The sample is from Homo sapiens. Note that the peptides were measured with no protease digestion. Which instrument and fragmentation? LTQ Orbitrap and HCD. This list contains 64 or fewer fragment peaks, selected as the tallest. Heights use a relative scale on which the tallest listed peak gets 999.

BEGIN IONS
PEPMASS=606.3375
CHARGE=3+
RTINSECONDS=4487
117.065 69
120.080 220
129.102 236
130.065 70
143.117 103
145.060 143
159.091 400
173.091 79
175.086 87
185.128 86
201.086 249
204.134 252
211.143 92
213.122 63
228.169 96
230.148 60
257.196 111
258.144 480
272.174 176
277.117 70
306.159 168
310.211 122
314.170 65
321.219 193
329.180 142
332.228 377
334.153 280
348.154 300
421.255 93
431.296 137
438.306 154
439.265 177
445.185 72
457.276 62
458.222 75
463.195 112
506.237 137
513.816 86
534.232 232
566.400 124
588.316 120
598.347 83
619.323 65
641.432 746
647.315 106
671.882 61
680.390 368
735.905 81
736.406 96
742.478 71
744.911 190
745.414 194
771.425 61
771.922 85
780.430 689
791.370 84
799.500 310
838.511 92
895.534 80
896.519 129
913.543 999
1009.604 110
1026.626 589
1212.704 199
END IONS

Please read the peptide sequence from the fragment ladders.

Precursor neutral mass is 1815.991 Da (m/z 606.3375, charge state 3+).

For the y series, read from the C-terminus and start from water plus a proton (19.018):
y2 204.134: +185.116 = a gap (could be G + K, in either order)
y3 332.228: +128.094 = K
y4 431.296: +99.068 = V
y6 641.432: +210.136 = a gap (could be L/I + P, in either order)
y7 742.478: +101.046 = T
y8 799.500: +57.022 = G
y9 913.543: +114.043 = N
y10 1026.626: +113.083 = L/I
y11 1212.704: +186.078 = W
End of the y ladder to MH+: 604.29 = a gap of unknown composition

b ions: N-terminus first, starting mass one proton (1.007):
b2 145.060: +144.053 = a gap (could be G + S, in either order)
b3 258.144: +113.084 = L/I
b4 329.180: +71.036 = A
b5 458.222: +129.042 = E
b7 791.370: +333.148 = a gap (could be F + W, in either order)

Given the precursor mass, the b ion at 458.222 and the y ion at 1212.704 break bonds that are 147.08 apart: F

Together the steps give (144.053 Da)LAEFWLNGT(210.136 Da)VK(185.116 Da), with each open stretch written as its mass. Any L could be I.

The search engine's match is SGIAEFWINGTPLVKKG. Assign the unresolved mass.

144.053 = SG (calculated 144.053)
210.136 = PL (calculated 210.137)
185.116 = KG (calculated 185.116)
Its calculated mass is 1815.988 Da, and the precursor gives 1815.991.

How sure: 99%
Interpreted peaks: y_2 204.134; y_3 332.228; y_4 431.296; y_6 641.432; y_6++ 321.219; y_7 742.478; y_8 799.500; y_9 913.543; y_9++ 457.276; y_10 1026.626; y_10++ 513.816; y_11 1212.704; y_12++ 680.390; y_13++ 744.911; y_14++ 780.430; b_2 145.060; b_3 258.144; b_4 329.180; b_5 458.222; b_7 791.370; y_9-H2O 895.534; y_9-NH3 896.519; y_10-NH3 1009.604; y_11-NH3++ 598.347; y_12-NH3++ 671.882; y_13-H2O++ 735.905; y_14-H2O++ 771.425; y_14-NH3++ 771.922; a_2 117.065; a_3 230.148; internal-AE-CO 173.091; internal-IA 185.128; internal-AE 201.086; internal-PL 211.143; internal-VK 228.169; internal-KK 257.196; internal-EF 277.117; internal-FW-CO 306.159; internal-PLV 310.211; internal-IAE 314.170; internal-FW 334.153; internal-AEF 348.154; internal-PLVK 438.306; internal-EFW-H2O 445.185; internal-EFW 463.195; internal-AEFW 534.232; internal-PLVKK 566.400; F immonium 120.080; W immonium 159.091; y_13-H2O++ M+1 736.406; y_13++ M+1 745.414